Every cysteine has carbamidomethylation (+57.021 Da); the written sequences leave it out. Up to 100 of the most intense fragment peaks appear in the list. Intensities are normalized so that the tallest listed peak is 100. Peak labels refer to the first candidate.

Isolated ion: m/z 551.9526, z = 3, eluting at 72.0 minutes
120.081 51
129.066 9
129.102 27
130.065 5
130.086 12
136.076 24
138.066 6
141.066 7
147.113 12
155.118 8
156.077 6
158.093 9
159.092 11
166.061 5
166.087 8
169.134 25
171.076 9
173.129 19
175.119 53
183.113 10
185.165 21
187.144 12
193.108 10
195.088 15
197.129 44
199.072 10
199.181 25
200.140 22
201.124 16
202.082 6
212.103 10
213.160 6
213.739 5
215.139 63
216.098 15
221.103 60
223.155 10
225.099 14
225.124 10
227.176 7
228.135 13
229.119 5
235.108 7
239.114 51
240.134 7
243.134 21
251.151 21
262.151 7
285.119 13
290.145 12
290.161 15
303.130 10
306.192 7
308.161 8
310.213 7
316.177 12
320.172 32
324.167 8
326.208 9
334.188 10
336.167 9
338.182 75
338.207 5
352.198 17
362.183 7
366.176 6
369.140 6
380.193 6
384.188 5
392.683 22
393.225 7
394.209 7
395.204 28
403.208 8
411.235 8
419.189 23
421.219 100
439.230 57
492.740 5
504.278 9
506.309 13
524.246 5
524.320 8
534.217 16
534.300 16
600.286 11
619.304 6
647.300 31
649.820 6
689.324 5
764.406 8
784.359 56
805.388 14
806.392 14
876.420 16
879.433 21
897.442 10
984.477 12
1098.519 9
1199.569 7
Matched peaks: 175.119 y1 +R, 290.145 y2 +D, 419.189 y3 +E, 534.217 y4 +D, 647.300 y5 +L, 784.359 y6 +H, 392.683 y6(2+), 897.442 y7 +I, 984.477 y8 +S, 492.740 y8(2+), 1098.519 y9 +N, 1199.569 y10 +T, 600.286 y10(2+), 649.820 y11(2+) +V, 243.134 b2 +EL, 504.278 b9(2+), 158.093 y1-NH3, 879.433 y7-H2O, 225.124 b2-H2O, 338.207 b3-H2O, 215.139 a2, 285.119 int. TNS-H2O, 303.130 int. TNS, 320.172 int. SIH-H2O, 338.182 int. SIH, 366.176 int. HLD
Putative peptide: ELIVTNSIHLDEDR, probability 99%
Modified residues: none
Calculated mass: 1652.8370 Da
Error: -0.6 ppm
Backbone bonds with an ion: 12 of 13
Precursor neutral mass: 1652.836 Da

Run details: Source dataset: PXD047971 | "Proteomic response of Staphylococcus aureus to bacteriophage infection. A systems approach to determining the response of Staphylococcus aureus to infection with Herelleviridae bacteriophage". Sample organism: Staphylococcus aureus. Sample details: strain: SA191REV (sequence type 239); material: cells; medium: LB. Peptides were generated by digestion with trypsin. What were the spectra measured on? Q Exactive HF.